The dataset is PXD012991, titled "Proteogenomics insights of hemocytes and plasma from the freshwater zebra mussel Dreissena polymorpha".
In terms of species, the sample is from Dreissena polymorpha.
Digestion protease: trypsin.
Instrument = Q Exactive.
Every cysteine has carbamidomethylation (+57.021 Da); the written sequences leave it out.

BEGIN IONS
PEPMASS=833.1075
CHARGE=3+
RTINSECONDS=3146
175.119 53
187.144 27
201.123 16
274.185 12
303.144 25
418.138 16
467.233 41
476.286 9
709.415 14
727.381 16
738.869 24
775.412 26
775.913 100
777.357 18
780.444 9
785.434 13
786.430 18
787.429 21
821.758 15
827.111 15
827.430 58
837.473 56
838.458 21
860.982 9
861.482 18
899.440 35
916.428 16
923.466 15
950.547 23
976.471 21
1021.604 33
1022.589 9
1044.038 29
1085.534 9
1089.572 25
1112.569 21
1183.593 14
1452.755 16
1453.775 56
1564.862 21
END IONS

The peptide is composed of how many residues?
22 residues.

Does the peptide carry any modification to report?
No, none to report.

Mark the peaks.
827.430: prec-NH3^3+, 837.473: y8, 175.119: y1, 467.233: b7^2+, 1021.604: y10, 1044.038: b19^2+, 1089.572: y20^2+, 303.144: b2-NH3, 738.869: b12^2+, 950.547: y9, 1112.569: b20^2+, 1564.862: y15, 777.357: b6, 916.428: b7-NH3, 923.466: b17^2+, 827.111: prec-H2O^3+, 1183.593: b10-NH3, 709.415: y6, 274.185: y2, 780.444: y7, 860.982: y16^2+

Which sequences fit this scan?
YREAQERPVAFEALGAGLQHVR [0.99]

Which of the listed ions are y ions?
y1, y2, y6, y7, y8, y9, y10, y15, y16 and y20.